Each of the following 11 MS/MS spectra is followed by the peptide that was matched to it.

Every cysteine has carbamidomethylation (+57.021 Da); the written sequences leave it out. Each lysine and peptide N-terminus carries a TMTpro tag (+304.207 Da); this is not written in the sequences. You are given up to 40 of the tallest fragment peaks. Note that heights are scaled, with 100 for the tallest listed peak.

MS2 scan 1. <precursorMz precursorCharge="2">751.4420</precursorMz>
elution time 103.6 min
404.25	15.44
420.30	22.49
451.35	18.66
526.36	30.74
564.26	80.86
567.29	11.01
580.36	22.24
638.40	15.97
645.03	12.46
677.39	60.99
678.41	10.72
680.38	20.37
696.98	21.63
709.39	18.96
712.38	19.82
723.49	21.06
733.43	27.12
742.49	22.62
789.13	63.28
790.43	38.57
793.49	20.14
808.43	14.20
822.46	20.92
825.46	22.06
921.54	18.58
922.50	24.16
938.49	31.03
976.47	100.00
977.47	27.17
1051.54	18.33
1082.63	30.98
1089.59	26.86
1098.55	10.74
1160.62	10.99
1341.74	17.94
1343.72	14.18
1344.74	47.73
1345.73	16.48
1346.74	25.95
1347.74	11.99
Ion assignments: 451.35 = y1 +K, 580.36 = y2 +E, 709.39 = y3 +E, 822.46 = y4 +L, 1082.63 = y6 +FL, 420.30 = b1 +D, 567.29 = b2 +F, 680.38 = b3 +L, 793.49 = b4 +L, 922.50 = b5 +E, 1051.54 = b6 +E, 742.49 = precursor-H2O^2
Peptide candidates:
#1 DFLLEEK (firm, 99%)
Mods: only the fixed ones; Calculated monoisotopic mass: 1500.8685 Da; Error: +0.6 ppm; Bonds covered: 6 of 6; Taxon: Homo sapiens

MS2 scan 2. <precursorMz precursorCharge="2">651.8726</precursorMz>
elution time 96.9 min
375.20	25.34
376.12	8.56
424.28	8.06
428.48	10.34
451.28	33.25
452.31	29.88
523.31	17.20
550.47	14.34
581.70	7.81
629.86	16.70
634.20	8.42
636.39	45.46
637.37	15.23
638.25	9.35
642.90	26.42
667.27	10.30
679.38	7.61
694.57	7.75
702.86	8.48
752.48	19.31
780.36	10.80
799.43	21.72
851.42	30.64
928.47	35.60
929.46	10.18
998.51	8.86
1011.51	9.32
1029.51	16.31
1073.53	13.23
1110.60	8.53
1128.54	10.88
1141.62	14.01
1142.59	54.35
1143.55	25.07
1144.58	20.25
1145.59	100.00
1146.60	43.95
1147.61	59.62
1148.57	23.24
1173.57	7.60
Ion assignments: 375.20 = y3 +TVR, 667.27 = y5 +YE, 780.36 = y6 +I, 851.42 = y7 +A, 523.31 = b2 +FA, 636.39 = b3 +I, 799.43 = b4 +Y, 928.47 = b5 +E, 1029.51 = b6 +T, 1128.54 = b7 +V, 1011.51 = b6-H2O, 1110.60 = b7-H2O, 424.28 = a1, 642.90 = precursor-H2O^2, 376.12 = y3+i, 637.37 = b3+i, 929.46 = b5+i
Peptide candidates:
#1 FAIYETVR (firm, 99%)
Mods: only the fixed ones; Calculated monoisotopic mass: 1301.7304 Da; Error: +0.2 ppm; Bonds covered: 7 of 7; Taxon: Homo sapiens

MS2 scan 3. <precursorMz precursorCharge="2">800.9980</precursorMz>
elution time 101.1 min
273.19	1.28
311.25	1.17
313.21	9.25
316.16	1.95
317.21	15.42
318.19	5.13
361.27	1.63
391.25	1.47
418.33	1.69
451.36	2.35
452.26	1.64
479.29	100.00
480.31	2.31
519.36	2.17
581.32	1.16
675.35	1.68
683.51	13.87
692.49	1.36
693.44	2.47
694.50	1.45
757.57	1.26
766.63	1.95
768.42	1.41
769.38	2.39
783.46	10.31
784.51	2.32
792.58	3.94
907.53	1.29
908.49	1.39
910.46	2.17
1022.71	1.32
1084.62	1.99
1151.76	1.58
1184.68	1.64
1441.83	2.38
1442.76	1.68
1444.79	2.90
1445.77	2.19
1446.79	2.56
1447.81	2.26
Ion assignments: 451.36 = y1 +K, 692.49 = y3 +LQ
Peptide candidates:
#1 LYISQLQK (good, 90%)
Mods: only the fixed ones; Calculated monoisotopic mass: 1599.9845 Da; Error: -1.9 ppm; Bonds covered: 2 of 7; Taxon: Homo sapiens

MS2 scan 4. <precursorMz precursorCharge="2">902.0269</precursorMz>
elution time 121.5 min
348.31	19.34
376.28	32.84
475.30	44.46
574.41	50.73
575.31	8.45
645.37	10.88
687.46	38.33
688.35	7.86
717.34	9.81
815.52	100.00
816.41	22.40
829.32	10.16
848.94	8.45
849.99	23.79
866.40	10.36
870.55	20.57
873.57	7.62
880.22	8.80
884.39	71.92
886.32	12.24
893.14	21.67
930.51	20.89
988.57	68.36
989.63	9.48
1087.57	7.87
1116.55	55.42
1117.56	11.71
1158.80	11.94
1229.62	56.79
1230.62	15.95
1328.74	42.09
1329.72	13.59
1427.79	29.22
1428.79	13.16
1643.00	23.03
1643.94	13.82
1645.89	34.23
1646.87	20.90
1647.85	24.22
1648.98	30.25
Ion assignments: 645.37 = y6, 815.52 = y8 +VA, 930.51 = y9 +D, 1116.55 = y10 +W, 1229.62 = y11 +L, 1328.74 = y12 +V, 1427.79 = y13 +V, 376.28 = b1 +A, 475.30 = b2 +V, 574.41 = b3 +V, 687.46 = b4 +L, 873.57 = b5 +W, 988.57 = b6 +D, 1087.57 = b7 +V, 1158.80 = b8 +A, 348.31 = a1, 893.14 = precursor-H2O^2, 575.31 = b3+i, 688.35 = b4+i, 816.41 = y8+i, 989.63 = b6+i, 1117.56 = y10+i, 1230.62 = y11+i, 1329.72 = y12+i, 1428.79 = y13+i
Peptide candidates:
#1 AVVLWDVASGQVVR (firm, 99%)
Mods: only the fixed ones; Calculated monoisotopic mass: 1802.0375 Da; Error: +1.0 ppm; Bonds covered: 8 of 13; Taxon: Homo sapiens

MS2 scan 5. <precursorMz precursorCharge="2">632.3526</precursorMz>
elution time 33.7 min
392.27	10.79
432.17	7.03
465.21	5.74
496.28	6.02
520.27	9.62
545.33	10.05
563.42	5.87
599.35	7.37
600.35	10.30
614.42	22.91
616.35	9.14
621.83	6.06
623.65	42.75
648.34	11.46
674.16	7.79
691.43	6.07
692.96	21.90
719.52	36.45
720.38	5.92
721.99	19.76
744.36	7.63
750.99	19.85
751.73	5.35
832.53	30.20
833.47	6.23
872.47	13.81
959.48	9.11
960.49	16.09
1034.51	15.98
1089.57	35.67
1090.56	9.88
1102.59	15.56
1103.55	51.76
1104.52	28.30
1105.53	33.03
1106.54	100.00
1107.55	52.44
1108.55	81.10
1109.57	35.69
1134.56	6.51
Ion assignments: 432.17 = y3 +QER, 545.33 = y4 +L, 616.35 = y5 +A, 744.36 = y6 +Q, 872.47 = y7 +Q, 392.27 = b1 +S, 520.27 = b2 +Q, 648.34 = b3 +Q, 719.52 = b4 +A, 832.53 = b5 +L, 960.49 = b6 +Q, 1089.57 = b7 +E, 599.35 = y5-NH3, 691.43 = a4, 623.65 = precursor-H2O^2, 720.38 = b4+i, 833.47 = b5+i, 1090.56 = b7+i
Peptide candidates:
#1 SQQALQER (firm, 99%)
Mods: only the fixed ones; Calculated monoisotopic mass: 1262.6904 Da; Error: +0.2 ppm; Bonds covered: 7 of 7; Taxon: Homo sapiens

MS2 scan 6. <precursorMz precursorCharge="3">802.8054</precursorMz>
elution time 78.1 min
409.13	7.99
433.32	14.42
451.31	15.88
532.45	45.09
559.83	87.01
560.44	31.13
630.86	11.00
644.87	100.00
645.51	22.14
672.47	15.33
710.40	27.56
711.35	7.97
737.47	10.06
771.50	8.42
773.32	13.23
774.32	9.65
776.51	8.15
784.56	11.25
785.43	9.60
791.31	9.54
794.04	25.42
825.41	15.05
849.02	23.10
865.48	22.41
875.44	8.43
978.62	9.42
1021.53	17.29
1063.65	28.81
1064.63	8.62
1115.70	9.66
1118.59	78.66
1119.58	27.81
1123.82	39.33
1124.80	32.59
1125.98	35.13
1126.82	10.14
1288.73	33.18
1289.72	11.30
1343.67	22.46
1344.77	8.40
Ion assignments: 451.31 = y1 +K, 710.40 = y3 +CV, 825.41 = y4 +D, 1021.53 = y6 +PV, 1118.59 = y7 +P, 559.83 = y7^2, 1343.67 = y9 +PQ, 672.47 = y9^2, 771.50 = y11^2 +PT, 737.47 = b1 +K, 865.48 = b2 +Q, 1063.65 = b4 +PT, 532.45 = b4^2, 1288.73 = b6 +PQ, 644.87 = b6^2, 791.31 = b9^2 +PPV, 849.02 = b10^2 +D, 978.62 = b12^2 +CV, 433.32 = y1-H2O or b2^2, 711.35 = y3+i, 1064.63 = b4+i, 1119.58 = y7+i, 1289.72 = b6+i, 1344.77 = y9+i
Peptide candidates:
#1 KQPTPQPPVDCVK (firm, 99%)
Mods: only the fixed ones; Calculated monoisotopic mass: 2405.3922 Da; Error: +0.9 ppm; Bonds covered: 8 of 12; Taxon: Homo sapiens

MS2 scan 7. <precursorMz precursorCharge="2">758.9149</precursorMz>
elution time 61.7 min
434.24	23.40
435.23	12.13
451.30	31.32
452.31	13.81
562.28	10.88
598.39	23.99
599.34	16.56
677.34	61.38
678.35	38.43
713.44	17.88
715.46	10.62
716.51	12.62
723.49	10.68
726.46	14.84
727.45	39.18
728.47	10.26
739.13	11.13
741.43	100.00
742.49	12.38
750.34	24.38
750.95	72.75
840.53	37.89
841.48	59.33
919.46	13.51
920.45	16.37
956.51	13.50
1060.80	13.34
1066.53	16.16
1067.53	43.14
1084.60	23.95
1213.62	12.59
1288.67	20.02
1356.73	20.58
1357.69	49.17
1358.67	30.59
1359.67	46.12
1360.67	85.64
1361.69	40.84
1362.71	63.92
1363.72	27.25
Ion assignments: 451.30 = y1 +K, 598.39 = y2 +F, 726.46 = y3 +Q, 840.53 = y4 +N, 434.24 = b1 +E, 562.28 = b2 +Q, 677.34 = b3 +D, 919.46 = b5 +NQ, 1066.53 = b6 +F
Peptide candidates:
#1 EQDNQFK (firm, 99%)
Mods: only the fixed ones; Calculated monoisotopic mass: 1515.8179 Da; Error: -1.7 ppm; Bonds covered: 6 of 6; Taxon: Homo sapiens

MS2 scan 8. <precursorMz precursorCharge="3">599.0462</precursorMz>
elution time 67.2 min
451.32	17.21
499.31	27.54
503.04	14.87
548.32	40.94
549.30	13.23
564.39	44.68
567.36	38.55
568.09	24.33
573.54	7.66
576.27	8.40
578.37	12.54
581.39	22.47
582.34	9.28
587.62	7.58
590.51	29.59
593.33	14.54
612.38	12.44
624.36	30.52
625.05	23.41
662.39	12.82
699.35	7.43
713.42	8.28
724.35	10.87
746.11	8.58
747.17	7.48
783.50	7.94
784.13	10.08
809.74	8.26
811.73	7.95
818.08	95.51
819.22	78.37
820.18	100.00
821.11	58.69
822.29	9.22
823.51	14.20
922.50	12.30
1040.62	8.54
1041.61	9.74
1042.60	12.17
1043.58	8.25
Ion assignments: 451.32 = y1 +K, 548.32 = y2 +P, 662.39 = y3 +N, 503.04 = b4^2, 567.36 = b5^2 +E, 624.36 = b6^2 +N, 593.33 = precursor-H2O^3, 549.30 = y2+i
Peptide candidates:
#1 KGPLENPK (firm, 98%)
Mods: only the fixed ones; Calculated monoisotopic mass: 1794.1185 Da; Error: -1.0 ppm; Bonds covered: 4 of 7; Taxon: Homo sapiens

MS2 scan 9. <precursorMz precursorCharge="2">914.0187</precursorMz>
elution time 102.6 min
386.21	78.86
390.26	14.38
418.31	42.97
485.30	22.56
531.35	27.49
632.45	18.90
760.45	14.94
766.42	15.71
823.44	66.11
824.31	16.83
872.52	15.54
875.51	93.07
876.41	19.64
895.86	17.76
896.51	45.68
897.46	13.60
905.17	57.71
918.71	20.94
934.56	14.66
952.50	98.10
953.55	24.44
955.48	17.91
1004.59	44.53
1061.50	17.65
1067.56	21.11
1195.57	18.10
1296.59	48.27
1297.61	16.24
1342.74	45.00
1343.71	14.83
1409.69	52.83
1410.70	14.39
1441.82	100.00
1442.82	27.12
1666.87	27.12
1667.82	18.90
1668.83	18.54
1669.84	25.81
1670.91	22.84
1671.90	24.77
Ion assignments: 386.21 = y4, 485.30 = y5 +V, 766.42 = y8 +PAL, 823.44 = y9 +G, 952.50 = y10 +E, 1067.56 = y11 +D, 1195.57 = y12 +Q, 1296.59 = y13 +T, 1409.69 = y14 +L, 418.31 = b1 +L, 531.35 = b2 +L, 632.45 = b3 +T, 760.45 = b4 +Q, 875.51 = b5 +D, 1004.59 = b6 +E, 1061.50 = b7 +G, 1342.74 = b10 +PAL, 1441.82 = b11 +V, 934.56 = y10-H2O, 390.26 = a1, 905.17 = precursor-H2O^2, 824.31 = y9+i, 876.41 = b5+i, 953.55 = y10+i, 1297.61 = y13+i, 1343.71 = b10+i, 1410.70 = y14+i, 1442.82 = b11+i
Peptide candidates:
#1 LLTQDEGPALVPGGR (firm, 99%)
Mods: only the fixed ones; Calculated monoisotopic mass: 1826.0223 Da; Error: +0.3 ppm; Bonds covered: 9 of 14; Taxon: Homo sapiens

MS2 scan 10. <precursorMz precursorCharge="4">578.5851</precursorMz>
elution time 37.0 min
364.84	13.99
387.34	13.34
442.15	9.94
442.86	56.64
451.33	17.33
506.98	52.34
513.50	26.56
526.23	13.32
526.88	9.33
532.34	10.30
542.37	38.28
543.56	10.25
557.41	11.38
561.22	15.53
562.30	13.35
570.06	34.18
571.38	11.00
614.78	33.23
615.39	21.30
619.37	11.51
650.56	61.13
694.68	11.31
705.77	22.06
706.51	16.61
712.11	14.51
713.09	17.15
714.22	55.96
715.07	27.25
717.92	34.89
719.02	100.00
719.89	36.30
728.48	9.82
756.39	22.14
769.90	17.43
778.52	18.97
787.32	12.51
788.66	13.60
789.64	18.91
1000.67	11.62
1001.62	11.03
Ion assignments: 451.33 = y1 +K, 571.38 = y4^2 +EEK, 614.78 = y5^2 +S, 714.22 = y7^2 +QA, 778.52 = y8^2 +Q, 532.34 = b2 +VQ, 619.37 = b3 +S, 756.39 = b4 +H, 442.86 = b5^2 +Q, 506.98 = b6^2 +Q, 542.37 = b7^2 +A, 728.48 = a4, 650.56 = y6^2 or b9^2
Peptide candidates:
#1 VQSHQQASEEKK (firm, 99%)
Mods: only the fixed ones; Calculated monoisotopic mass: 2310.3113 Da; Error: -0.0 ppm; Bonds covered: 8 of 11; Taxon: Homo sapiens

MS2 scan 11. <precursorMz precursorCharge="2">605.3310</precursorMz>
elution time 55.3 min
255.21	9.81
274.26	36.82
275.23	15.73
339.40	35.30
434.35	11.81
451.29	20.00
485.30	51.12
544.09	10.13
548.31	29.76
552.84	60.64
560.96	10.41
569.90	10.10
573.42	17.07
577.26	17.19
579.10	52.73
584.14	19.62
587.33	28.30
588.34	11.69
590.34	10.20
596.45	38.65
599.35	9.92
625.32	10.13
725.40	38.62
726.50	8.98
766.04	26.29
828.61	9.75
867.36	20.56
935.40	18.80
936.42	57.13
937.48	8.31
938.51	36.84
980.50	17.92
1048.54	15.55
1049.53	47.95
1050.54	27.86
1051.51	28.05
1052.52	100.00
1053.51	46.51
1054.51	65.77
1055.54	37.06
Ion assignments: 485.30 = y5, 725.40 = b4, 867.36 = b6 +AA, 938.51 = b7 +A, 255.21 = y2-NH3, 596.45 = precursor-H2O^2, 726.50 = b4+i
Peptide candidates:
#1 GFSEAAAPR (good, 90%)
Mods: only the fixed ones; Calculated monoisotopic mass: 1208.6474 Da; Error: +0.0 ppm; Bonds covered: 3 of 8; Taxon: Homo sapiens

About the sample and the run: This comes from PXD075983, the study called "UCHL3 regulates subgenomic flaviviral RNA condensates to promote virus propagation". Derived from Homo sapiens. The study asks which host proteins associate with Zika virus subgenomic flaviviral RNA (sfRNA) during infection. HEK293 cells expressing a BoxB-tagged sfRNA or a control RNA motif together with the BASU biotin ligase were infected with Zika virus or mock-infected, and biotinylated proteins were captured on streptavidin and quantified by isobaric-labelled LC-MS/MS. Biotin-labelled proteins captured on streptavidin magnetic beads, eluted by boiling, digested, TMT labelled, peptides fractionated; LC-MS/MS on Q Exactive Orbitrap. Sample conditions: strain: HEK293; material: streptavidin pulldown of cell lysate; extract: biotinylated proteins (BASU proximity labelling, streptavidin enrichment); mixed conditions: ZIKV sfRNA-BoxB or control RNA motif, Zika virus or mock infection. Digested with trypsin. Tandem mass spectra were obtained on Q Exactive HF by means of CID fragmentation. Expect fragment mass errors of up to 0.5 m/z.